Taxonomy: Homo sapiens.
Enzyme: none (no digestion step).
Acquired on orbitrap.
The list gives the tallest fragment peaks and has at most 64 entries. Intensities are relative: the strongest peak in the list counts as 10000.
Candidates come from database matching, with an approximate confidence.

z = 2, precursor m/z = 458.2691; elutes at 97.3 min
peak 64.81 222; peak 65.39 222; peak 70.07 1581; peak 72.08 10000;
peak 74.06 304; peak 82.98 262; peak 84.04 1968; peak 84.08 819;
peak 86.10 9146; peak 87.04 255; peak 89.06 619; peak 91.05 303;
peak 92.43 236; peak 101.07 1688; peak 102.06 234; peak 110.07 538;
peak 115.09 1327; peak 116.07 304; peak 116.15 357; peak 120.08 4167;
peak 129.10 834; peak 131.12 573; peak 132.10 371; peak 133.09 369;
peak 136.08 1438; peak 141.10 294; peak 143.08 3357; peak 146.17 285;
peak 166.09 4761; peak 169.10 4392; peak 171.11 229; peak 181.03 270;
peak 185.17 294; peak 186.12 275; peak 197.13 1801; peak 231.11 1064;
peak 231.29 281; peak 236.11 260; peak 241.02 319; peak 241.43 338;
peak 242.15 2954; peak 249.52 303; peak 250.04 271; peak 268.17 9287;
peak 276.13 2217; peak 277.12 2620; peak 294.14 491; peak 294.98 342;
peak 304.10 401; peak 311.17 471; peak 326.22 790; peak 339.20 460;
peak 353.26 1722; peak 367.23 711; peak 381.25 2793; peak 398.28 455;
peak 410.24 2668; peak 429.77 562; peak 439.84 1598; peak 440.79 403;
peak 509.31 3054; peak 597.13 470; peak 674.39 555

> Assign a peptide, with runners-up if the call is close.
  AAVPAVIQF (confident)

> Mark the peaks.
{"immonium P": 70.07, "immonium V": 72.08, "immonium Q-NH3": 84.04, "immonium L/I": 86.10, "immonium Q": 101.07, "a2": 115.09, "immonium F": 120.08, "internal PA-CO": 141.10, "b2": 143.08, "y1": 166.09, "internal PA": 169.10, "internal AV": 171.11, "internal VP": 197.13, "b3": 242.15, "internal AVP": 268.17, "y2-H2O": 276.13, "y2-NH3": 277.12, "y2": 294.14, "b4": 339.20, "internal VPAV": 367.23, "internal PAVI": 381.25, "b5": 410.24, "b6": 509.31, "y6": 674.39}

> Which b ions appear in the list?
b2, b3, b4, b5 and b6.

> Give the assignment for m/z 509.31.
That peak, m/z 509.31, is b6: the first 6 residues (AAVPAV), charge 1+.